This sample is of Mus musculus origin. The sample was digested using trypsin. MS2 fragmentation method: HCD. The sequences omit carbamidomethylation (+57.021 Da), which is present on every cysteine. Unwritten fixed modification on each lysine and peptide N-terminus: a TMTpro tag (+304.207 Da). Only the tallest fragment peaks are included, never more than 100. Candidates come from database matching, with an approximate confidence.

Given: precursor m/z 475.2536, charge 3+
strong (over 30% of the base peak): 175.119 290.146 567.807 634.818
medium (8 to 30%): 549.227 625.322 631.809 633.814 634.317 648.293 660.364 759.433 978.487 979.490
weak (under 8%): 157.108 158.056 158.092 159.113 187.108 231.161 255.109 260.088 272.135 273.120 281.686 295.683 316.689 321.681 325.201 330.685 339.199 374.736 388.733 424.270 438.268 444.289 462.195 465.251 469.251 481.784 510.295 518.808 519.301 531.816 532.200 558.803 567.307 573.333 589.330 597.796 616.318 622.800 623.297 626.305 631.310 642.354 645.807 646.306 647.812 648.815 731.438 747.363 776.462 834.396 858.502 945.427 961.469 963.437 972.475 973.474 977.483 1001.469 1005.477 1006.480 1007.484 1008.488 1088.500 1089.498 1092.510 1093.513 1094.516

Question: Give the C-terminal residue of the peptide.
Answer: Arginine [R].

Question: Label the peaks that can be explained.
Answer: 175.119 is y1 +R; 290.146 is y2 +D; 462.195 is y4 +GD; 549.227 is y5 +S; 648.293 is y6 +V; 747.363 is y7 +V; 834.396 is y8 +S; 963.437 is y9 +E; 231.161 is b1^2 +R; 295.683 is b2^2 +E; 339.199 is b3^2 +S; 776.462 is b4 +V; 388.733 is b4^2; 438.268 is b5^2 +V; 481.784 is b6^2 +S; 510.295 is b7^2 +G; 567.807 is b8^2 +D; 625.322 is b9^2 +D; 157.108 is y1-H2O; 158.092 is y1-NH3; 272.135 is y2-H2O; 273.120 is y2-NH3; 532.200 is y5-NH3; 945.427 is y9-H2O; 573.333 is b2-NH3; 660.364 is b3-NH3; 330.685 is b3-NH3^2; 759.433 is b4-NH3; 858.502 is b5-NH3; 558.803 is b8-H2O^2; 616.318 is b9-H2O^2; 469.251 is parent-H2O^3; 159.113 is int SV-CO; 187.108 is int SV; 260.088 is int SGD

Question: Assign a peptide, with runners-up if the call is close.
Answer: RESVVSGDDR
Est. probability: 0.99

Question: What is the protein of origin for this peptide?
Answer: Microtubule-associated protein 1B (Map1b, P14873), residues 987 to 996.